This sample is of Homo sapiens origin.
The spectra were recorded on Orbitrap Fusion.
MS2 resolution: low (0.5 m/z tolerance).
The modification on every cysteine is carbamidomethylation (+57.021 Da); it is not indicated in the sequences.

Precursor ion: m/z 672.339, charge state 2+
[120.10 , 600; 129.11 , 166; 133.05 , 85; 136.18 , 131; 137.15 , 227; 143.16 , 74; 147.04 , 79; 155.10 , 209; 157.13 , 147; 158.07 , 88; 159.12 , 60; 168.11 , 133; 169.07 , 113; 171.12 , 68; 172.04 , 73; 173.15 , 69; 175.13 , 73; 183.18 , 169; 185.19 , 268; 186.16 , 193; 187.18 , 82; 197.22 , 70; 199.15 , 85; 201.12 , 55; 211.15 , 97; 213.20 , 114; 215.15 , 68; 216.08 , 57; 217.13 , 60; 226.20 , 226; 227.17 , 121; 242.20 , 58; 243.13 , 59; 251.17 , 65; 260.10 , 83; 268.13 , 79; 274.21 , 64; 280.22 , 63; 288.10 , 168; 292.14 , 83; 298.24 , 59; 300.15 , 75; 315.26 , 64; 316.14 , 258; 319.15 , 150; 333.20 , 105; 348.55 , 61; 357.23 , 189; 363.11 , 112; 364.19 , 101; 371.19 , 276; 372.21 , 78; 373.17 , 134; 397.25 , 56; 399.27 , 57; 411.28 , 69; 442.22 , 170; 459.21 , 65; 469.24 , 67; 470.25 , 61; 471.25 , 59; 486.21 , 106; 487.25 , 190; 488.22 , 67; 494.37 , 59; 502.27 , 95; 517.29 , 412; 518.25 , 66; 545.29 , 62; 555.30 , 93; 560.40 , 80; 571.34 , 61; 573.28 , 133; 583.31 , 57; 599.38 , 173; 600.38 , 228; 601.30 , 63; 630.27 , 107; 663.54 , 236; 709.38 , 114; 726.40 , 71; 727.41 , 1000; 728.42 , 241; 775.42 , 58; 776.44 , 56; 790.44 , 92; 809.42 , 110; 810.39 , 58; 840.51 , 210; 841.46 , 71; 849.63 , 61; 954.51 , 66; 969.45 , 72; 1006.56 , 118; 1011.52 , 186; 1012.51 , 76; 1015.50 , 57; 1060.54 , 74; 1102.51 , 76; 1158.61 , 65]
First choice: QGFGNLPICMAK[+8.0142]
Confidence: 0.99
Modifications: a heavy SILAC label on K12
Backbone bonds with an ion: 10 of 11
Neutral mass: 1342.663 Da
Annotation: y6 727.41 | immonium F 120.10 | y4 517.29 | b3-NH3 316.14 | y6 M+1 728.42 | prec-H2O^2 663.54 | b6-NH3 600.38 | y1-H2O 137.15 | y2 226.20 | y7 840.51 | y1 155.10 | b2 186.16 | b5-NH3 487.25 | y3 357.23 | y9 1011.52 | b6-H2O 599.38 | b4-NH3 373.17 | b2-H2O 168.11 | b8-H2O 809.42 | y5 630.27 | b5-H2O 486.21 | b3 333.20 | y9 M+1 1012.51 | b9-H2O 969.45 | y7 M+1 841.46 | b5-NH3 M+1 488.22 | y8 954.51 | y4 M+1 518.25 | y10 1158.61 | b3-H2O 315.26 | b6-NH3 M+1 601.30